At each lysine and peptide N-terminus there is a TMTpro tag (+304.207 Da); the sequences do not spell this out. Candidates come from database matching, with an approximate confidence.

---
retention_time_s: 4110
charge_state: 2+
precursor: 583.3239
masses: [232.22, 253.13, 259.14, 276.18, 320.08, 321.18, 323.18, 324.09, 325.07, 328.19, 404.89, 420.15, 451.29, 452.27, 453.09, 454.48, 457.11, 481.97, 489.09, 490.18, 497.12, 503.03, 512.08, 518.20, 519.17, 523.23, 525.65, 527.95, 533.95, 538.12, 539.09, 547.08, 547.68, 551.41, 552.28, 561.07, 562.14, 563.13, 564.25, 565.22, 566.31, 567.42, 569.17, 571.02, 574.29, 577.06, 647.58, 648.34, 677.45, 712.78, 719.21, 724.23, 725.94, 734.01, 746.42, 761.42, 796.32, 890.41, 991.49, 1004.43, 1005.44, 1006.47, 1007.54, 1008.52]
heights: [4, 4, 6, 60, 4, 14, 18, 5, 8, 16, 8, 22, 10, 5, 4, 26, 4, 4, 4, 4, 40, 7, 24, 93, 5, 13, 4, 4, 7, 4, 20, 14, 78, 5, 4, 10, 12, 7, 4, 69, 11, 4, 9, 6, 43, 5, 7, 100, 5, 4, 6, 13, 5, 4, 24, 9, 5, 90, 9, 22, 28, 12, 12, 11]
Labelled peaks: y2 +TR 276.18 | y4 +LE 518.20 | y6 +LD 746.42 | b1 +D 420.15 | b3 +LD 648.34 | b4 +L 761.42 | b5 +E 890.41 | b6 +T 991.49 | y2-NH3 259.14 | parent-H2O++ 574.29 | y4 iso1 519.17
Top hit: DLDLETR
Confidence: 90%
Monoisotopic mass: 1164.6311 Da | Precursor error: +1.8 ppm | Intensity explained: 42% | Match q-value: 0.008

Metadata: Taxonomy: Mus musculus. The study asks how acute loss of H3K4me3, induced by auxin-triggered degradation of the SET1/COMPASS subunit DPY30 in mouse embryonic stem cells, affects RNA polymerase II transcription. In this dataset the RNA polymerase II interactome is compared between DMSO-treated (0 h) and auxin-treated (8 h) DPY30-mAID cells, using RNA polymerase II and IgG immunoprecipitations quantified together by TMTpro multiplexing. The sample: strain: E14 embryonic stem cells, DPY30-mAID; material: cells; extract: immunoprecipitate; mixed conditions: vehicle (DMSO) 0 h and auxin 8 h; anti-RNA polymerase II and IgG control pull-downs. Proteins were cut into peptides with trypsin. Mass spectrometer: Orbitrap Fusion Lumos. Fragmentation method: CID. Fragment tolerance: 0.5 m/z.